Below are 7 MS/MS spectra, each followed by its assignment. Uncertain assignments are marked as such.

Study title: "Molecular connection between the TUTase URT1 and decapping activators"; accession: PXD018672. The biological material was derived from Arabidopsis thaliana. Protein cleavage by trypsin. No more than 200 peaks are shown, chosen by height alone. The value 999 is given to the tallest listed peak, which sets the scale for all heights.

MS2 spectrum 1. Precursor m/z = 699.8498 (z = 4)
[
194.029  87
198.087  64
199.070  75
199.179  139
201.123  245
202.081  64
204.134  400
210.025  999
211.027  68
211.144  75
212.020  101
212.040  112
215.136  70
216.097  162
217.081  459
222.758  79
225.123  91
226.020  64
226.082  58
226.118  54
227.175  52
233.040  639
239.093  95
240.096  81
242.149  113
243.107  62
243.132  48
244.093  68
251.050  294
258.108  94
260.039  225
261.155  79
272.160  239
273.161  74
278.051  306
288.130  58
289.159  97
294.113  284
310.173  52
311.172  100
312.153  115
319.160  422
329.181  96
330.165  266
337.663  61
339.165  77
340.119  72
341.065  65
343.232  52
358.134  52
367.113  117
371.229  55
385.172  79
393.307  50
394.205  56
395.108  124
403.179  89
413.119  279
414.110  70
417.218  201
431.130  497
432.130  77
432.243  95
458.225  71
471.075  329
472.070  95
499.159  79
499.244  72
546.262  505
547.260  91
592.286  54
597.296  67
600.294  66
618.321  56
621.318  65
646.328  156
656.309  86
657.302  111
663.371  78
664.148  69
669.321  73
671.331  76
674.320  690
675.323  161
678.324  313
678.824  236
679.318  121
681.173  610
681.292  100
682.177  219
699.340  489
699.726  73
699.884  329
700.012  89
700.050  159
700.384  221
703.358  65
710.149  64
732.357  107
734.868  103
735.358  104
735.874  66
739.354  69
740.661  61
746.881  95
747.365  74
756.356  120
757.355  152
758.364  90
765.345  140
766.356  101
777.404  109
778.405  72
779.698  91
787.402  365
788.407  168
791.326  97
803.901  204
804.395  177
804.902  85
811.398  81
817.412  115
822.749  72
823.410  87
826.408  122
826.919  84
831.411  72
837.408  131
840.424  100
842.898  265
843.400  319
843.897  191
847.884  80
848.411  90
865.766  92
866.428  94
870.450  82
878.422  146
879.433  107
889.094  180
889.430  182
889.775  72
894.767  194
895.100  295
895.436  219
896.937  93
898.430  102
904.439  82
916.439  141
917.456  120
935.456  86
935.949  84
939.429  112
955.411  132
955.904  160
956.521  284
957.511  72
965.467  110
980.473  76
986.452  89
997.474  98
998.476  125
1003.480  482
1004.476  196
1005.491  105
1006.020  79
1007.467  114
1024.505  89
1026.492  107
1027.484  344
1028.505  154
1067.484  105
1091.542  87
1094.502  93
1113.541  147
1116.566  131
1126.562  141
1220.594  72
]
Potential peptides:
#1 ISELQEHIQEKESQLSELQEQNR selected as M+1, probable
Modifications: none
Residues the ladder does not order: L4-H7, I8-Q14, N22-R23
Peak annotations: 201.123 b2; 289.159 y2; 311.172 internal SQL-H2O; 312.153 b3-H2O; 329.181 internal SQL; 330.165 b3; 337.663 y5^2; 394.205 y6^2; 417.218 y3; 458.225 internal SELQ; 546.262 y4; 547.260 y4 13C; 656.309 y5-H2O; 657.302 y5-NH3; 671.331 y22^4; 674.320 y5; 675.323 y5 13C; 787.402 y6; 788.407 y6 13C; 822.749 y20^3; 831.411 b14-H2O^2; 837.408 b7; 840.424 b14^2; 865.766 y21^3; 894.767 y22^3; 895.100 y22^3 13C; 895.436 y22^3 13C2; 898.430 y7-H2O; 916.439 y7; 986.452 y8-NH3; 1003.480 y8; 1004.476 y8 13C; 1116.566 y9

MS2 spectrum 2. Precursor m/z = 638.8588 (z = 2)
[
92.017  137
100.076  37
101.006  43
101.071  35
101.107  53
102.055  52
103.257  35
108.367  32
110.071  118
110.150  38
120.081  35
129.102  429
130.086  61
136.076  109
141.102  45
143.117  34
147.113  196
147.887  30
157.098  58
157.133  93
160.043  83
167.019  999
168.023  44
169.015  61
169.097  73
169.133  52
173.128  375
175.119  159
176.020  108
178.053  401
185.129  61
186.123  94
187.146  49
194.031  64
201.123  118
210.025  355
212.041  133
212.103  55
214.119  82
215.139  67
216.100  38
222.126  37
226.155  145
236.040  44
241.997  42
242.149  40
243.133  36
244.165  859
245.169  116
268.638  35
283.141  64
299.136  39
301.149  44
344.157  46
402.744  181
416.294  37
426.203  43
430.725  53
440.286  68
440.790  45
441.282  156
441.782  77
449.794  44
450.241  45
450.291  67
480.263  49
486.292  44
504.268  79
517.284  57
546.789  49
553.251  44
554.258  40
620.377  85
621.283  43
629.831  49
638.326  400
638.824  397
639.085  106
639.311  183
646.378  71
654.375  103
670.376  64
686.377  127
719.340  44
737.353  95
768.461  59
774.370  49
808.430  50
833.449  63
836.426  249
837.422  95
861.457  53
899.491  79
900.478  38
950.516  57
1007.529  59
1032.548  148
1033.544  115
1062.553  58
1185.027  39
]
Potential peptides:
#1 ALGEHTQVPVPK selected as M+1, confident
Modifications: none
Residues the ladder does not order: A1-L2, E4-H5, T6-Q7, P9-V10
Peak annotations: 101.071 imm(Q); 101.107 imm(K); 102.055 imm(E); 110.071 imm(H); 129.102 y1-H2O; 130.086 y1-NH3; 147.113 y1; 157.133 a2; 185.129 b2; 226.155 y2-H2O; 242.149 b3; 244.165 y2; 245.169 y2 13C; 440.286 y4; 719.340 b7-H2O; 737.353 b7; 768.461 y7; 808.430 a8; 836.426 b8; 837.422 b8 13C; 1032.548 b10; 1033.544 b10 13C

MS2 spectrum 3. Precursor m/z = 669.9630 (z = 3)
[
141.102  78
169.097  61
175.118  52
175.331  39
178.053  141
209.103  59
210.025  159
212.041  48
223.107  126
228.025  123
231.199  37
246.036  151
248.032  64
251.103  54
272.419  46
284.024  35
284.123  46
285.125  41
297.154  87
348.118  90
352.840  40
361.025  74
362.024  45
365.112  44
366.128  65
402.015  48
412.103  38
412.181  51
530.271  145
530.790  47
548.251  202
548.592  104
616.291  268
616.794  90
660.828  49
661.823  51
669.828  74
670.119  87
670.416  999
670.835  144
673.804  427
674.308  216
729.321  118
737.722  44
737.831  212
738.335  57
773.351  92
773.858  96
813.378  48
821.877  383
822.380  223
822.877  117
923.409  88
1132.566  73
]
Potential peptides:
#1 YSDPAQN(+0.98)GDAASPGSGSNRR, probable
Modifications: deamidation on N7
Residues the ladder does not order: Y1-S2, G8-D9, A10-R19
Peak annotations: 141.102 internal PA-CO; 169.097 internal PA; 175.118 y1; 223.107 a2; 251.103 b2; 284.123 internal DPA; 297.154 internal PAQ; 348.118 b3-H2O; 366.128 b3; 412.181 internal DPAQ; 530.271 y11^2; 548.251 y17^3; 616.291 y13^2; 616.794 y13^2 13C; 673.804 y14^2; 674.308 y14^2 13C; 729.321 y15-NH3^2; 737.831 y15^2; 738.335 y15^2 13C; 773.351 y16^2; 773.858 y16^2 13C; 821.877 y17^2; 822.380 y17^2 13C; 822.877 y17^2 13C2

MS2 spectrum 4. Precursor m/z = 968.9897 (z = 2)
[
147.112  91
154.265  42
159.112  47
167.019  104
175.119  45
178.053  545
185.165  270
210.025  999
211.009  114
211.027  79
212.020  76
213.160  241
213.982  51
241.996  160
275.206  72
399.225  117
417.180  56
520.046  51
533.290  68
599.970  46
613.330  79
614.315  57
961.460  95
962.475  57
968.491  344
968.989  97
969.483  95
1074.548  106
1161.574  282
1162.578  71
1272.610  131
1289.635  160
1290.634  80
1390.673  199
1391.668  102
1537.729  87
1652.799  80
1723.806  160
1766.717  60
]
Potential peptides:
#1 LVADFTQSLNNAEEEKK selected as M+1, confident
Modifications: none
Residues the ladder does not order: L1-V2, N10-E13
Peak annotations: 147.112 y1; 185.165 a2; 213.160 b2; 275.206 y2; 399.225 b4; 533.290 y4; 961.460 y8; 968.491 precursor^2; 968.989 precursor^2 13C; 969.483 precursor^2 13C2; 1074.548 y9; 1161.574 y10; 1162.578 y10 13C; 1272.610 y11-NH3; 1289.635 y11; 1290.634 y11 13C; 1390.673 y12; 1391.668 y12 13C; 1537.729 y13; 1652.799 y14; 1723.806 y15

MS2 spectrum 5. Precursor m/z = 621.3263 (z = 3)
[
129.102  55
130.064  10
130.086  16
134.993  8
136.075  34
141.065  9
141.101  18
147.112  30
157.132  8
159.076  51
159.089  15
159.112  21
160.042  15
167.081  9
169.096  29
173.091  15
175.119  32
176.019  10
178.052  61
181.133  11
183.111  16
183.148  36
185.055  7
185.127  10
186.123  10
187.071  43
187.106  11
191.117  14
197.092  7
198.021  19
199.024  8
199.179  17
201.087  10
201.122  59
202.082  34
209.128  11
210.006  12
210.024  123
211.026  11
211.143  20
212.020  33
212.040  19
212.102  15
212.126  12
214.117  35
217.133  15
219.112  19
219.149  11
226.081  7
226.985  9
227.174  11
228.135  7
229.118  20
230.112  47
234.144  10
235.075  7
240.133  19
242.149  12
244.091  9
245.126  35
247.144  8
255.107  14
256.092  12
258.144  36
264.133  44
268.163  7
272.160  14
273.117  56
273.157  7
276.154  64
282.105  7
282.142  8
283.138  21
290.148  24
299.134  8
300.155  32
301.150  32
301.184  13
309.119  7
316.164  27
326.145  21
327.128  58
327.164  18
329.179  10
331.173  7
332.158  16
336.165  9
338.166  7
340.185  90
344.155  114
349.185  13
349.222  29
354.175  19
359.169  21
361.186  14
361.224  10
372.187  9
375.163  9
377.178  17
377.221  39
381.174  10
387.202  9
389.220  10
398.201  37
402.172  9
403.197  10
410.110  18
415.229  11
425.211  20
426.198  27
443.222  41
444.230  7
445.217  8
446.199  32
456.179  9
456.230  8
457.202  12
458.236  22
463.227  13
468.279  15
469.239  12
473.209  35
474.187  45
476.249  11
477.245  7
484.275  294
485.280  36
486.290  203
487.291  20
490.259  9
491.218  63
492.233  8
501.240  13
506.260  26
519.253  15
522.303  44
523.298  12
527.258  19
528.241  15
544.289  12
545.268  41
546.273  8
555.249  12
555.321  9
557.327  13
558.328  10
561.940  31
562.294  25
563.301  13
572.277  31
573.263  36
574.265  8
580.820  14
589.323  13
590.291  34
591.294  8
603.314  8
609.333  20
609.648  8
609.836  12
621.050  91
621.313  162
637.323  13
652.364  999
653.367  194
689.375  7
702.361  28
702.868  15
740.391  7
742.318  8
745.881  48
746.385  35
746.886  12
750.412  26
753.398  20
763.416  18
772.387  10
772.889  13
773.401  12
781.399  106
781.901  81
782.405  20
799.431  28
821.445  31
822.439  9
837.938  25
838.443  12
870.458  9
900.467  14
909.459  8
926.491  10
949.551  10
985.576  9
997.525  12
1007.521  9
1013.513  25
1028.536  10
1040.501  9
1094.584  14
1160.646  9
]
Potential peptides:
#1 DAIASGEGPNKALDYAIR selected as M+1, probable
Modifications: none
Source protein: Protein KINESIN LIGHT CHAIN-RELATED 1 (KLCR1, O81629)
Protein positions: 94-111
Residues the ladder does not order: D1-A2, G6-E7, P9-N10, Y15-I17
Peak annotations: 136.075 imm(Y); 159.076 a2; 175.119 y1; 187.071 b2; 272.160 a3; 282.142 b3-H2O; 300.155 b3; 522.303 y4; 523.298 y9-H2O^2; 580.820 y10^2; 609.333 y11^2; 609.836 y11^2 13C; 637.323 y5; 702.361 y13^2; 702.868 y13^2 13C; 745.881 y14^2; 746.385 y14^2 13C; 746.886 y14^2 13C2; 750.412 y6; 772.387 y15-H2O^2; 772.889 y15-NH3^2; 781.399 y15^2; 781.901 y15^2 13C; 782.405 y15^2 13C2; 821.445 y7; 837.938 y16^2; 838.443 y16^2 13C; 949.551 y8; 1040.501 b11; 1160.646 y10

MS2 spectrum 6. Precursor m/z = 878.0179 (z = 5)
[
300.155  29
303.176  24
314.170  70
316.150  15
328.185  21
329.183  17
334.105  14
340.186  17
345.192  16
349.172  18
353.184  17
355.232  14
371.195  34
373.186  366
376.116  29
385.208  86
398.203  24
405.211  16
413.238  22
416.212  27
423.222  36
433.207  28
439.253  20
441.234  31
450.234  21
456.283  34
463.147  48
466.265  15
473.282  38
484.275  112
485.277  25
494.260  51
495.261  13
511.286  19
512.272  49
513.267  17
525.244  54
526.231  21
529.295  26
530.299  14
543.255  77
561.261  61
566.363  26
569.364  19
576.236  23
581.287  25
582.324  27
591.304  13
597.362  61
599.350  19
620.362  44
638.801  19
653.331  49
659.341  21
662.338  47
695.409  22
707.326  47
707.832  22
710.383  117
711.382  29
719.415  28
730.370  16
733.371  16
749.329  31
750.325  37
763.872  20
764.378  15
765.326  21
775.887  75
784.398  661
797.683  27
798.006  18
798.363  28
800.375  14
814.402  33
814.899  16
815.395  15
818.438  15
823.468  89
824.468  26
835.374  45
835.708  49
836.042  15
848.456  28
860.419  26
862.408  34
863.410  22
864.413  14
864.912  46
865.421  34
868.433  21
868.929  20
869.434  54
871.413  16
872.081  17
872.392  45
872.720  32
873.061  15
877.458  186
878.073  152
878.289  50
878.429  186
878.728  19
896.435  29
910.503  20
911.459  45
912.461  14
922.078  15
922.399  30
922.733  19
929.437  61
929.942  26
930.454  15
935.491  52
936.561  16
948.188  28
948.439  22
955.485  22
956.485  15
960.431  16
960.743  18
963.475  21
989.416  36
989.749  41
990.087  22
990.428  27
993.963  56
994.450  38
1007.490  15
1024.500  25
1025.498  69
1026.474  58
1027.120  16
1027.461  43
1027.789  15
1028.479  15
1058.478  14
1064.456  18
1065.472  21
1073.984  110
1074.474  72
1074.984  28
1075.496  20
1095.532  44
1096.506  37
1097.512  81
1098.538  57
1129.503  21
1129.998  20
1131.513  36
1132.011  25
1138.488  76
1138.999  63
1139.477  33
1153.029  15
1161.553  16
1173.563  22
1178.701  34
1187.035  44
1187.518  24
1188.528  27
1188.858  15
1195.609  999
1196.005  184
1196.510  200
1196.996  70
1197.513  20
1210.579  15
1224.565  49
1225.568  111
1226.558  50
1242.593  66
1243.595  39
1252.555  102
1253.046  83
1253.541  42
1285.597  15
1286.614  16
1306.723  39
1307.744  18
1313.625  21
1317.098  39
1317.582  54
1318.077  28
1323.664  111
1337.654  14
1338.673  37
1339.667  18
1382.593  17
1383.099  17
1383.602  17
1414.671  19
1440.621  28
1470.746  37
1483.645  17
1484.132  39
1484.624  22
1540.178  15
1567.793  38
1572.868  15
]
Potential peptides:
#1 ALEAVLPKPSTAQLSDMEIDEC(+57.02)EETTLHDVNIEDEMRR selected as M+1, confident
Modifications: carbamidomethylation on C22
Residues the ladder does not order: A1-E3, P7-K8, P9-A12, S15-D16, V30-N31, E33-D34, E35-R38
Peak annotations: 300.155 internal EAV; 314.170 b3; 316.150 internal LSD; 329.183 internal QLS; 334.105 internal SDM; 376.116 internal DME; 385.208 b4; 413.238 internal LEAV; 456.283 a5; 463.147 internal SDME; 466.265 b5-H2O; 484.275 b5; 485.277 b5 13C; 511.286 internal PKPST; 569.364 a6; 581.287 y9^2; 582.324 internal PKPSTA; 591.304 y4; 597.362 b6; 638.801 y10^2; 707.326 y11^2; 707.832 y11^2 13C; 763.872 y12^2; 764.378 y12^2 13C; 797.683 y19^3; 814.402 y13^2; 814.899 y13^2 13C; 815.395 y13^2 13C2; 835.374 y6; 864.912 y14^2; 865.421 y14^2 13C; 868.433 b17-NH3^2; 868.929 b17-NH3^2 13C; 922.078 y22^3; 929.437 y15^2; 929.942 y15^2 13C; 948.439 y7; 989.416 y24^3; 989.749 y24^3 13C; 990.087 y24^3 13C2; 990.428 y24^3 13C3; 993.963 y16^2; 1027.120 y25^3; 1027.461 y25^3 13C; 1027.789 y25^3 13C2; 1065.472 y17-NH3^2; 1073.984 y17^2; 1129.503 y18-H2O^2; 1129.998 y18-H2O^2 13C; 1138.488 y18^2; 1138.999 y18^2 13C; 1161.553 y9; 1178.701 b12; 1187.518 y19-NH3^2; 1188.528 y30^3; 1188.858 y30^3 13C; 1196.005 y19^2; 1196.510 y19^2 13C; 1252.555 y20^2; 1253.046 y20^2 13C; 1253.541 y20^2 13C2; 1306.723 b13; 1317.098 y21^2; 1382.593 y22^2; 1383.099 y22^2 13C; 1383.602 y22^2 13C2; 1483.645 y24^2; 1540.178 y25^2

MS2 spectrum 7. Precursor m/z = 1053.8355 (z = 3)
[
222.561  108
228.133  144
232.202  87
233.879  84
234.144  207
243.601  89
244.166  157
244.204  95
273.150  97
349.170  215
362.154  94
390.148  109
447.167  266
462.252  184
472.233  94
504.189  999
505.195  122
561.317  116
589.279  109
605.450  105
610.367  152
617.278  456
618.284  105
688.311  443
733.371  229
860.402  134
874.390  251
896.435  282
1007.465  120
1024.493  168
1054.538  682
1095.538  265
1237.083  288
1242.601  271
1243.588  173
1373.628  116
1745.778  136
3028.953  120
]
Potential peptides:
#1 C(+39.99)FVGGLAWATDDRALETAFAQYGDVIDSK, likely
Peak annotations: 228.133 internal GGL; 234.144 y2; 349.170 y3; 362.154 a3; 390.148 b3; 447.167 b4; 462.252 y4; 504.189 b5; 505.195 b5 13C; 561.317 y5; 589.279 a6; 617.278 b6; 618.284 b6 13C; 688.311 b7; 733.371 y7; 874.390 b8; 896.435 y8; 1007.465 y9-NH3; 1024.493 y9; 1095.538 y10; 1242.601 y11; 1745.778 b16